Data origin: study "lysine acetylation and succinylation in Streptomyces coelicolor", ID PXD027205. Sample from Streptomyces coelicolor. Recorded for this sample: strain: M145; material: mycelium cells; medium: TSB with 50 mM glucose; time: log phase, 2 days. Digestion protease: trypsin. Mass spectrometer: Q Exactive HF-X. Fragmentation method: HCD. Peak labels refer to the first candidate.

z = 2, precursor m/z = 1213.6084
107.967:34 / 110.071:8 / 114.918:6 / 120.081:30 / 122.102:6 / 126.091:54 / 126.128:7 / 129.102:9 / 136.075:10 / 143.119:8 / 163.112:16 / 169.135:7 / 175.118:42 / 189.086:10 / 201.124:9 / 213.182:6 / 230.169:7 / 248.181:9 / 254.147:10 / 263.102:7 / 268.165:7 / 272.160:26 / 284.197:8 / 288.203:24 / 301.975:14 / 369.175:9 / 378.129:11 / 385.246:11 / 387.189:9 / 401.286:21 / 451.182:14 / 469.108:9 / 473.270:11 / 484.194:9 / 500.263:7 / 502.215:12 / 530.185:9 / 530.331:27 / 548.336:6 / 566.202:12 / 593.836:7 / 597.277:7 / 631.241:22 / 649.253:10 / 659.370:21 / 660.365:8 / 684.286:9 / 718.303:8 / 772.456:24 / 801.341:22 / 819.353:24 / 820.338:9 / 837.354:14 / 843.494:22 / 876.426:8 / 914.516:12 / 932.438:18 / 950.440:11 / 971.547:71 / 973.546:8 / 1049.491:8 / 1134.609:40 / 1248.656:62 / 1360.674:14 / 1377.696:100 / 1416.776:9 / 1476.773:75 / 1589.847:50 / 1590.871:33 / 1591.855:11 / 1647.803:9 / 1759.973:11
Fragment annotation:
| m/z | ion |
|---|---|
| 1377.70 | y(12) |
| 1476.77 | y(13) |
| 971.55 | y(9) |
| 1248.66 | y(11) |
| 126.09 | immonium K(ac)-NH3 |
| 1589.85 | y(14) |
| 175.12 | y(1) |
| 1134.61 | y(10) |
| 120.08 | immonium F |
| 530.33 | y(4) |
| 272.16 | internal TK[Acetyl] |
| 772.46 | y(6) |
| 288.20 | y(2) |
| 819.35 | b(7)-H2O |
| 843.49 | y(7) |
| 401.29 | y(3) |
| 659.37 | y(5) |
| 932.44 | b(8)-H2O |
| 451.18 | b(4) |
| 1360.67 | y(12)-NH3 |
| 837.35 | b(7) |
| 502.22 | internal DDTK[Acetyl] |
| 566.20 | b(5) |
| 914.52 | y(8) |
| 950.44 | b(8) |
| 385.25 | internal TK[Acetyl]L |
| 378.13 | internal FDD |
| 1759.97 | y(15) |
| 189.09 | b(2) |
| 136.08 | immonium Y |
| 254.15 | internal TK[Acetyl]-H2O |
| 369.18 | internal DTK[Acetyl]-H2O |
| 387.19 | internal DTK[Acetyl] |
| 820.34 | b(7)-NH3 |
| 284.20 | internal K[Acetyl]L |
| 143.12 | immonium K(ac) |
| 263.10 | internal FD |
Best match: TSFDDTK[Acetyl]LVENYGAALEEILR (firm)
PTMs: acetylation on K7; Calculated mass: 2425.2013 Da; Precursor error: +0.4 ppm; Matched intensity: 71%; Backbone bonds with an ion: 18 of 20; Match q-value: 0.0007; Residues the ladder does not order: T1-S2, F3-D4